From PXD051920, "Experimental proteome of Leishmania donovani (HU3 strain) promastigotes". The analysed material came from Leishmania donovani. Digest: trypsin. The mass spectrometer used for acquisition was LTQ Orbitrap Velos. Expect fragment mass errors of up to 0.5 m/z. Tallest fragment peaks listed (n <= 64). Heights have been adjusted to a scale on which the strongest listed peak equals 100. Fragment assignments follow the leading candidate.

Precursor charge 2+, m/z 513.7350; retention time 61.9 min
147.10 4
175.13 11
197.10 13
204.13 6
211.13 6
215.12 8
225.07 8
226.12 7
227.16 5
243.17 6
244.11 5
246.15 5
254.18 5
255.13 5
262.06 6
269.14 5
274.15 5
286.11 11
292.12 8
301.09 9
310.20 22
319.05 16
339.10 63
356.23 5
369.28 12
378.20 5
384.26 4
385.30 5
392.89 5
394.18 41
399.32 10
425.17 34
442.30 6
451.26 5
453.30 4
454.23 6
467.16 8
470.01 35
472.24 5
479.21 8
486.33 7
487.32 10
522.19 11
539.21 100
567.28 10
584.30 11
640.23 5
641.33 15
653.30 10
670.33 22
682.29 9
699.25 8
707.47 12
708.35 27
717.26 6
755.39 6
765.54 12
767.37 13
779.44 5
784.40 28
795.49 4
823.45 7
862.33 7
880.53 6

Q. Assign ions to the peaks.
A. 147.10 y1 | 215.12 a2 | 225.07 b2-H2O | 243.17 b2 | 292.12 y2-H2O | 310.20 y2 | 339.10 b3-H2O | 425.17 y3 | 539.21 y4 | 584.30 b5-H2O | 653.30 y5-NH3 | 670.33 y5 | 699.25 b6-H2O | 717.26 b6 | 767.37 y6-NH3 | 784.40 y6 | 862.33 b7-H2O

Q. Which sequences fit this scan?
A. EINMNDYK, probability 99%

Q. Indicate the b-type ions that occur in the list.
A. b2 and b6.